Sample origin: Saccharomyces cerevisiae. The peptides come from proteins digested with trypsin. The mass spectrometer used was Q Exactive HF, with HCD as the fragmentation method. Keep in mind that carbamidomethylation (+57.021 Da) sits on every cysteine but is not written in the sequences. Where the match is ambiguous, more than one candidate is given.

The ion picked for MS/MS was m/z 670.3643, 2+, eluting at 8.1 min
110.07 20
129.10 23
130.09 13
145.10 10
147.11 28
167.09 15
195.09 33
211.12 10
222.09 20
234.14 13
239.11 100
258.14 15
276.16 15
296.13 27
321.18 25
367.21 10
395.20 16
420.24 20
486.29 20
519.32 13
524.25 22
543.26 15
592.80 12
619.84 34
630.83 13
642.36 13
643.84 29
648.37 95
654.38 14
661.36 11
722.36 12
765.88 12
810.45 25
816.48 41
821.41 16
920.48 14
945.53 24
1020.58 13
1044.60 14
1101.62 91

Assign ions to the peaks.
147.11 = y1, 234.14 = y2, 321.18 = y3, 420.24 = y4, 519.32 = y5, 816.48 = y8, 945.53 = y9, 1044.60 = y10, 1101.62 = y11, 619.84 = y12++, 239.11 = b2, 296.13 = b3, 395.20 = b4, 524.25 = b5, 821.41 = b8, 920.48 = b9, 129.10 = y1-H2O, 130.09 = y1-NH3, 211.12 = a2, 367.21 = a4, 661.36 = prec-H2O++, 167.09 = internal-HG-CO, 195.09 = internal-HG, 110.07 = imm(H)

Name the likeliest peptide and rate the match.
THGVEPTVVVSSK
ID confidence: confident
Competing matches: none

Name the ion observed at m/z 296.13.
The annotation at m/z 296.13 is b3, which stands for the first 3 residues (THG), charge 1+.

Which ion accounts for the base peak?
The peak at m/z 239.11 is b2: the first 2 residues (TH), charge 1+.

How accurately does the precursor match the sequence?
The calculated value is m/z 670.3644, and the resulting error is -0.2 ppm.

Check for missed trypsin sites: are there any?
No, none.